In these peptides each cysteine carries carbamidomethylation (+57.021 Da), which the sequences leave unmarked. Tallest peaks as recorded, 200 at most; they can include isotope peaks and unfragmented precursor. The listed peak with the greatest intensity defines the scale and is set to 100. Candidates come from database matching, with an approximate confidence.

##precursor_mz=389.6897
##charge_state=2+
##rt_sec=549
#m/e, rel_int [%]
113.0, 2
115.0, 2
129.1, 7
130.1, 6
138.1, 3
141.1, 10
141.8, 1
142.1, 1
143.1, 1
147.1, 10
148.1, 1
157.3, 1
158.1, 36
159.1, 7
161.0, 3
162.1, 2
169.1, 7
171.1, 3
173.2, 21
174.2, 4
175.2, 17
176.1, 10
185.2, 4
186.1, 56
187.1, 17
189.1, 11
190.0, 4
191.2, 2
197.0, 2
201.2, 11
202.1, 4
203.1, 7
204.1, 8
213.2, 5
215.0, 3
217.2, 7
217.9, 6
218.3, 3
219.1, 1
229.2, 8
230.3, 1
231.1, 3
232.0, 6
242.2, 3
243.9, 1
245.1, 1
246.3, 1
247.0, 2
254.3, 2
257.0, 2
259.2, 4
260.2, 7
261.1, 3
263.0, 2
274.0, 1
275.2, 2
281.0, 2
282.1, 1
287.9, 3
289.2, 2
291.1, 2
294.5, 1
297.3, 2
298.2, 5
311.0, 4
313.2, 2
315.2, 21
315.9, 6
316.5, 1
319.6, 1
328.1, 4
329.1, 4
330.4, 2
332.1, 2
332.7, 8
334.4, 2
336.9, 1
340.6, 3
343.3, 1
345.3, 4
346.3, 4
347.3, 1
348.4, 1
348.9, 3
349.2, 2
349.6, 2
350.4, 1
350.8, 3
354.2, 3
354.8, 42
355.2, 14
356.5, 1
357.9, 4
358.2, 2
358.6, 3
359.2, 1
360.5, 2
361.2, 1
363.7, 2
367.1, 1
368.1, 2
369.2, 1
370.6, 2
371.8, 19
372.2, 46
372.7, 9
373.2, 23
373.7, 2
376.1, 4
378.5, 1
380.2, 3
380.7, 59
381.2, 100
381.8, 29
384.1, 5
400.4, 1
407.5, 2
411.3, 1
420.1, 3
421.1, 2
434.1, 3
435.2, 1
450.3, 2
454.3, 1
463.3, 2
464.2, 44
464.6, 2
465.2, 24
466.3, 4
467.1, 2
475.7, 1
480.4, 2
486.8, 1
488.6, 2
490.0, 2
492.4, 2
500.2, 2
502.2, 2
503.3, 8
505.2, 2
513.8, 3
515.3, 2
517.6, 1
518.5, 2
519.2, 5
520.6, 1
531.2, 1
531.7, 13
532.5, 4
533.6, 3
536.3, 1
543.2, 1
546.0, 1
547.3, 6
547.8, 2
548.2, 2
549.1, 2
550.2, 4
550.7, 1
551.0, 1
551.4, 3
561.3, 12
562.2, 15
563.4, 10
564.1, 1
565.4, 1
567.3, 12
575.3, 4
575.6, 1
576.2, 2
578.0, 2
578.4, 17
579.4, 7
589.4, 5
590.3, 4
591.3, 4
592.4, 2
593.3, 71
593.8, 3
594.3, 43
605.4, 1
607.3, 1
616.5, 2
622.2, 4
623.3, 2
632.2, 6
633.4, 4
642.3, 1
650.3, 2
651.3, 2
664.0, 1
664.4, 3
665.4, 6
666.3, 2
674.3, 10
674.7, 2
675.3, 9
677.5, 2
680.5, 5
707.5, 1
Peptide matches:
- NAEGM(ox)LK	99%
PTMs: oxidation on M5; Molecular formula: C31H55N9O12S; Intensity explained: 30%; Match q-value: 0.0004; Observed mass: 777.365 Da
Matched peaks: y1 (147.1), a2 (158.1), b2-NH3 (169.1), b2 (186.1), y2 (260.2), b3-NH3 (298.2), b3 (315.2), b4-H2O (354.2), b4-NH3 (355.2), b4 (372.2), p-H2O^2 (380.7), y4 (464.2), b5-NH3 (502.2), b5 (519.2), y5 (593.3), b6 (632.2)

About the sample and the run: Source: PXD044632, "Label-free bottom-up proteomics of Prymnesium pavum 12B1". organism=Prymnesium parvum. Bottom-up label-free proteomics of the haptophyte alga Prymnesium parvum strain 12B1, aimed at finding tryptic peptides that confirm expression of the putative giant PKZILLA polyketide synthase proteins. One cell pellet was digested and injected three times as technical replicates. Sample conditions: strain: 12B1; material: lyophilized cell pellet; extract: tryptic peptides (urea/SDS lysate). The protease here was trypsin. Instrument: Orbitrap Fusion, CID. Fragment tolerance: 0.5 m/z.